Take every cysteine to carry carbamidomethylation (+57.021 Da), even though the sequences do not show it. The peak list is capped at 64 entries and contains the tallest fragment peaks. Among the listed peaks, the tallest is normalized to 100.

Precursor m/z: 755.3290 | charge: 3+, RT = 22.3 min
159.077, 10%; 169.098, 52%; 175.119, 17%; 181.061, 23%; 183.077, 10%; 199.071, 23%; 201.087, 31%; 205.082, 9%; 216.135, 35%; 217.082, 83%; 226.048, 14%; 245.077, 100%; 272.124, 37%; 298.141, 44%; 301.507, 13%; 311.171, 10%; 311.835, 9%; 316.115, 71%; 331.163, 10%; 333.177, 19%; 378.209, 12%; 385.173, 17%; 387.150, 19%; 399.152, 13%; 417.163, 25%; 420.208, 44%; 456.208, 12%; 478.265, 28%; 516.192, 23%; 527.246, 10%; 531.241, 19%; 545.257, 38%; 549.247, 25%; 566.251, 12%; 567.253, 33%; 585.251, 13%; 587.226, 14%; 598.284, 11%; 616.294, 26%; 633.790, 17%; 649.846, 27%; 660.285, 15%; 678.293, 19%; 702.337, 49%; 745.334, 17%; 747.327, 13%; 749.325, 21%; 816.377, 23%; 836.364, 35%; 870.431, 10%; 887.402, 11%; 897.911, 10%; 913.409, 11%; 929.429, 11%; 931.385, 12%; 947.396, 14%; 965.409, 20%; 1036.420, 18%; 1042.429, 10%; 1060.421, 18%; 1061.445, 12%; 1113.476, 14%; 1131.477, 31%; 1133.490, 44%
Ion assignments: 205.082 y2+ | 333.177 y3+ | 420.208 y4+ | 549.247 y5+ | 678.293 y6+ | 749.325 y7+ | 836.364 y8+ | 965.409 y9+ | 1133.490 y11+ | 567.253 y11++ | 245.077 b2+ | 316.115 b3+ | 387.150 b4+ | 516.192 b5+ | 587.226 b6+ | 931.385 b9+ | 1131.477 b11+ | 566.251 b11++ | 531.241 y5-H2O+ | 660.285 y6-H2O+ | 947.396 y9-H2O+ | 1042.429 b10-H2O+ | 1113.476 b11-H2O+ | 217.082 a2+ | 159.077 internal SA | 169.098 internal AP | 183.077 internal EA-H2O | 201.087 internal EA | 216.135 internal KS | 272.124 internal EAA | 298.141 internal EAP | 331.163 internal SKD | 385.173 internal PAES | 417.163 internal SEEA | 456.208 internal PAESA | 585.251 internal PAESAE
Top hit: DEAAEAKSEEAPAESAEESKDA, probability 99%
PTMs: none
Theoretical neutral mass: 2262.9612 Da
Error: +1.8 ppm
Explained intensity: 67%
Neutral mass: 2262.965 Da
Order not shown by the fragments: D1-E2, K7-E9, E10-A11, P12-A13, D21-A22

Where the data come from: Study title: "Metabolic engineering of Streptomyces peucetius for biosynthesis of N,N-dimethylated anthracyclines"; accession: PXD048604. Source species: Streptomyces peucetius subsp. caesius. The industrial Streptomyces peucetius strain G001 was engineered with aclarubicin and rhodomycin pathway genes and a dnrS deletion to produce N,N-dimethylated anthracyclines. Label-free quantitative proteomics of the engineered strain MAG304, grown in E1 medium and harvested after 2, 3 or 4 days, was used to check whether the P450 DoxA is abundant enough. Digestion: trypsin. Acquisition: HCD on Q Exactive HF.